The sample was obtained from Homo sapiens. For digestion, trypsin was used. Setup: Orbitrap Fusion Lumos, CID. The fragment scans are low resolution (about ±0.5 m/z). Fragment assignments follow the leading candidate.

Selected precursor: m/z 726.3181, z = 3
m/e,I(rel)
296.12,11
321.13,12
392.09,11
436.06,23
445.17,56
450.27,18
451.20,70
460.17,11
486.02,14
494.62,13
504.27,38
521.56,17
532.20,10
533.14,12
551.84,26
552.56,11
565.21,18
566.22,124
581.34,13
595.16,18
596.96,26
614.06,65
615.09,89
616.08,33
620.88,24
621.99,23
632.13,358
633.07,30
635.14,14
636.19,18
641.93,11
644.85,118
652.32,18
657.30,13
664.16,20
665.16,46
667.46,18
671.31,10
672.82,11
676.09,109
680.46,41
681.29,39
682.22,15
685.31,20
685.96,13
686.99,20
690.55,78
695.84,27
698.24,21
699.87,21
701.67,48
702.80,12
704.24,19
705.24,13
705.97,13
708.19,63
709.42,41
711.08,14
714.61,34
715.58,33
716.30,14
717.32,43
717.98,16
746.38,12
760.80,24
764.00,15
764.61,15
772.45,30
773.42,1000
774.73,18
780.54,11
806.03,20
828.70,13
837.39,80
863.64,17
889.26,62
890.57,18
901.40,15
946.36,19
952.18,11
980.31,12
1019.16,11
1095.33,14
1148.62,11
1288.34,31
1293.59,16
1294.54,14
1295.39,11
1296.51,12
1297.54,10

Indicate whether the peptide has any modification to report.
Yes. Modification(s): carbamidomethylation on C1, carbamidomethylation on C8, carbamidomethylation on C12 and a TMTpro tag on K15.

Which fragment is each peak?
m/z 451.20: y(1)
m/z 566.22: y(2)
m/z 889.26: y(4)
m/z 445.17: y(4) 2+
m/z 551.84: y(6) 2+
m/z 773.42: y(10) 2+
m/z 837.39: y(11) 2+
m/z 632.13: b(5)
m/z 1288.34: b(11)
m/z 644.85: b(11) 2+
m/z 614.06: b(5)-H2O
m/z 615.09: b(5)-NH3
m/z 616.08: b(5)-NH3 iso1
m/z 633.07: b(5) iso1

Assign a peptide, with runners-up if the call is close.
C[+57.0215]NTQQPGC[+57.0215]ENVC[+57.0215]YDK[+304.2071]
Confidence: 99%

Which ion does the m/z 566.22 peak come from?
Ion y(2) is the peak at m/z 566.22: the last 2 residues (DK), charge 1+.